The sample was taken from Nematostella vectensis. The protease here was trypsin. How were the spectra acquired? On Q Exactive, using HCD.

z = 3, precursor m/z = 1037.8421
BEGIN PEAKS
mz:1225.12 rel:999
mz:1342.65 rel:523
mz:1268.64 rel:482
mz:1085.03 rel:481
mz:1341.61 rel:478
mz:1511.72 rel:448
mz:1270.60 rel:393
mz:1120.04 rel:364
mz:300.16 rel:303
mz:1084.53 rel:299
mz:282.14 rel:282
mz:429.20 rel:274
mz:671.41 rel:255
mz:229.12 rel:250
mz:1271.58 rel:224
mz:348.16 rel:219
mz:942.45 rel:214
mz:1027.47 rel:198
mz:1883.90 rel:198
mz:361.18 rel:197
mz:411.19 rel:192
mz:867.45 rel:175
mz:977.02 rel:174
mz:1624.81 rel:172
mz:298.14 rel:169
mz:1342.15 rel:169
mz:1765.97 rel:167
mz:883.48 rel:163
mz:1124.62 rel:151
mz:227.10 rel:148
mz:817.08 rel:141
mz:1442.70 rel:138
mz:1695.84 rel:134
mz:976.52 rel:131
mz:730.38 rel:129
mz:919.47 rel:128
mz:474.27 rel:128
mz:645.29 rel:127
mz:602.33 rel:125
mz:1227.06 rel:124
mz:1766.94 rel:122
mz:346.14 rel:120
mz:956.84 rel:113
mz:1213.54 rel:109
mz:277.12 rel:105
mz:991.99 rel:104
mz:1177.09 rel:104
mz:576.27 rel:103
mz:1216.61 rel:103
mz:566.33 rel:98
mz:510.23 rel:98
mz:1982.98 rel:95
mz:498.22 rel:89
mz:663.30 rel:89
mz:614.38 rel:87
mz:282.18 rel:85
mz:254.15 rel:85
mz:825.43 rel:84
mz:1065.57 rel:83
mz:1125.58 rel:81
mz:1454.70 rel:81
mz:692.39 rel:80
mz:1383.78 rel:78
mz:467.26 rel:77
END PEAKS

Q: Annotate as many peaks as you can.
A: 361.18 (y3 +GER) | 474.27 (y4 +L) | 602.33 (y5 +Q) | 730.38 (y6 +Q) | 867.45 (y7 +H) | 1027.47 (y8 +C(+57.02)) | 1213.54 (y9 +W) | 1341.61 (y11 +AG) | 1454.70 (y12 +I) | 1511.72 (y13 +G) | 1624.81 (y14 +L) | 1695.84 (y15 +A) | 1883.90 (y17 +GM) | 942.45 (y17++) | 1982.98 (y18 +V) | 991.99 (y18++) | 1084.53 (y20++ +GQ) | 1120.04 (y21++ +A) | 1225.12 (y23++ +PI) | 1268.64 (y24++ +S) | 1342.15 (y25++ +F) | 229.12 (b2 +EV) | 300.16 (b3 +A) | 429.20 (b4 +E) | 576.27 (b5 +F) | 663.30 (b6 +S) | 282.14 (b3-H2O) | 411.19 (b4-H2O) | 645.29 (b6-H2O) | 277.12 (internal-EF) | 282.18 (internal-PIA) | 348.16 (internal-AEF) | 467.26 (internal-PIAGQ) | 566.33 (internal-PIAGQV) | 1085.03 (y20++ isotope) | 1342.65 (y25++ isotope)

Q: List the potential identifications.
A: EVAEFSPIAGQVGMALGIAGWC(+57.02)HQQLGER, 99%

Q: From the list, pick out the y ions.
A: y3, y4, y5, y6, y7, y8, y9, y11, y12, y13, y14, y15, y17, y18, y20, y21, y23, y24 and y25.

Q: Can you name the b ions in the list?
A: b2, b3, b4, b5 and b6.

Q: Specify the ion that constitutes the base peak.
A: The ion observed at m/z 1225.12 is y23++. It represents the last 23 residues (PIAGQVGMALGIAGWCHQQLGER), charge 2+.